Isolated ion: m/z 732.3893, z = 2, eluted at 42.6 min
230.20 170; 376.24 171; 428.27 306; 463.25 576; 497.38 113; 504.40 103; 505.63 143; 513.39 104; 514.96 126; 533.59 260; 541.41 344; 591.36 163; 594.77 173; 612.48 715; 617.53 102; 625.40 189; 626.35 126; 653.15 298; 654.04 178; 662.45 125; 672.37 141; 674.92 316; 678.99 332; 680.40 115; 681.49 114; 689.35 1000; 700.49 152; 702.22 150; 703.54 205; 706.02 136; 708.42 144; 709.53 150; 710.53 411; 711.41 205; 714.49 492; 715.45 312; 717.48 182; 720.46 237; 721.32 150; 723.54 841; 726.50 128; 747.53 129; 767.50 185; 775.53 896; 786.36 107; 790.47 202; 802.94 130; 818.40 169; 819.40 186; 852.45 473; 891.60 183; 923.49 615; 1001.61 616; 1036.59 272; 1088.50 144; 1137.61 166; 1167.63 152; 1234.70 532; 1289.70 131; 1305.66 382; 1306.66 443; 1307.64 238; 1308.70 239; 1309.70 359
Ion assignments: 376.24 -> y3 | 428.27 -> b2 | 463.25 -> y4 | 513.39 -> a3 | 541.41 -> b3 | 612.48 -> b4 | 672.37 -> y6-NH3 | 689.35 -> y6 | 723.54 -> precursor-H2O++ | 747.53 -> a5 | 775.53 -> b5 | 852.45 -> y7 | 923.49 -> y8 | 1001.61 -> b7 | 1036.59 -> y9 | 1088.50 -> b8 | 1137.61 -> y10 | 1289.70 -> b10
Assignment: [+229.1629]-PTLAYPESNSR
Estimated confidence: high
Close rivals: -
Modified residues: a TMT 6/10/11-plex tag on the N-terminus
Theoretical neutral mass: 1462.7619 Da
Precursor error: +1.5 ppm
Share of listed intensity explained: 44%
Bonds covered: 8 of 10
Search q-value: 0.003
Protein: Centrosomal protein of 57 kDa (CEP57, Q86XR8)
Protein's organism: Homo sapiens

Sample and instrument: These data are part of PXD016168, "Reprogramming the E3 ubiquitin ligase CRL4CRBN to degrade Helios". Derived from Homo sapiens. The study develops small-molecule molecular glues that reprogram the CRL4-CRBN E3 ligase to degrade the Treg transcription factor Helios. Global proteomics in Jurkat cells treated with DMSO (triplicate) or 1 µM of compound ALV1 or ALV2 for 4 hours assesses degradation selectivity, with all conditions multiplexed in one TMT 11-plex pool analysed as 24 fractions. The sample: run type: fraction series; strain: Jurkat; material: cells; health: T-cell acute lymphoblastic leukemia cell line; time: 4 hours; tmt channels: vehicle (DMSO) x3, ALV1 1 µM, ALV2 1 µM; fraction: 10. Peptides were generated by digestion with trypsin. These are CID spectra acquired on Orbitrap Fusion Lumos. The fragment scans are low resolution (about ±0.5 m/z).